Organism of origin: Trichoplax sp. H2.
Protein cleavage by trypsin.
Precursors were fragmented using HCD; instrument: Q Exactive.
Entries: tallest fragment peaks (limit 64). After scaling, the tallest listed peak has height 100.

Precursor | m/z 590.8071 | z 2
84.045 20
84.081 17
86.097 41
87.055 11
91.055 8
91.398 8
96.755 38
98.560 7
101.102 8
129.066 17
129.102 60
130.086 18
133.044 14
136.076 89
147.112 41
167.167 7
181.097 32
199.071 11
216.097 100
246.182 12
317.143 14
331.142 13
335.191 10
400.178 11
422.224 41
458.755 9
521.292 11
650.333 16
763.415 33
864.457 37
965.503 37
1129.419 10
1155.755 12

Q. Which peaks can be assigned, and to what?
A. 147.112 is y1+ +K; 335.191 is y3+ +ST; 422.224 is y4+ +S; 521.292 is y5+ +V; 650.333 is y6+ +E; 763.415 is y7+ +I; 864.457 is y8+ +T; 965.503 is y9+ +T; 216.097 is b2+ +TN; 317.143 is b3+ +T; 129.102 is y1-H2O+; 130.086 is y1-NH3+; 199.071 is b2-NH3+; 400.178 is b4-H2O+; 84.045 is imm E-H2O; 84.081 is imm K-NH3; 86.097 is imm L/I; 87.055 is imm N

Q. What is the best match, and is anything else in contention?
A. TNTTIEVSSTK
Estimated probability: 0.99

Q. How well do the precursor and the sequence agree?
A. The theoretical m/z is 590.8064, which gives an error of +1.1 ppm.